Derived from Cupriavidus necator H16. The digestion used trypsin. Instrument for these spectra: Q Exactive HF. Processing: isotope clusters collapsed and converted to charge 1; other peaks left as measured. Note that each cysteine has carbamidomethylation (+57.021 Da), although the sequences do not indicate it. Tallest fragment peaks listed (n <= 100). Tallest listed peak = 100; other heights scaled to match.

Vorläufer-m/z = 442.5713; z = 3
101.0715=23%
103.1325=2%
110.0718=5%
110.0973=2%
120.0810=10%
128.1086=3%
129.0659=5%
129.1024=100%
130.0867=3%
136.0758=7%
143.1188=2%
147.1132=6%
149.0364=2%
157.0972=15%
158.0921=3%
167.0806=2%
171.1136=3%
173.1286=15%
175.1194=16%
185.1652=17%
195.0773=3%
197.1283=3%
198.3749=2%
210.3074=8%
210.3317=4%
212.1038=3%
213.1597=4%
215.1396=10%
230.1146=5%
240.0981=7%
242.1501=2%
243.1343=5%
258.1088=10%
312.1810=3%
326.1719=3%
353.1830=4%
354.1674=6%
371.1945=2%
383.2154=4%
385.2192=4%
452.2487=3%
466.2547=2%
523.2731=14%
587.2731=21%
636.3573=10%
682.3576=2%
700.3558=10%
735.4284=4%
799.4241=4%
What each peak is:
| m/z | ion |
|---|---|
| 175.1194 | y1 |
| 312.1810 | y2 |
| 383.2154 | y3 |
| 587.2731 | y5 |
| 700.3558 | y6 |
| 799.4241 | y7 |
| 157.0972 | b2 |
| 158.0921 | y1-NH3 |
| 466.2547 | y4-CH4SO |
| 523.2731 | y5-CH4SO |
| 636.3573 | y6-CH4SO |
| 735.4284 | y7-CH4SO |
| 129.1024 | a2 |
| 143.1188 | internal IG-CO |
| 171.1136 | internal IG |
| 185.1652 | internal IV-CO |
| 213.1597 | internal IV |
| 215.1396 | internal EI-CO |
| 230.1146 | internal QE-CO |
| 240.0981 | internal QE-H2O |
| 243.1343 | internal EI |
| 258.1088 | internal QE |
| 353.1830 | internal QEI-H2O |
| 371.1945 | internal QEI |
| 101.0715 | Q immonium |
| 110.0718 | H immonium |
Candidates:
* GVQEIVIGM(+15.99)AHR (confidence 99%)
Modified residues: oxidation on M9
Formula: C56H96N18O17S
Precursor error: -0.1 ppm
Explained intensity: 76%
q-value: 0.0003
From protein: 2-oxoglutarate dehydrogenase E1 component (odhA, Q59106)
Position in protein: 254-265
Species: Cupriavidus necator
Neutral mass: 1324.692 Da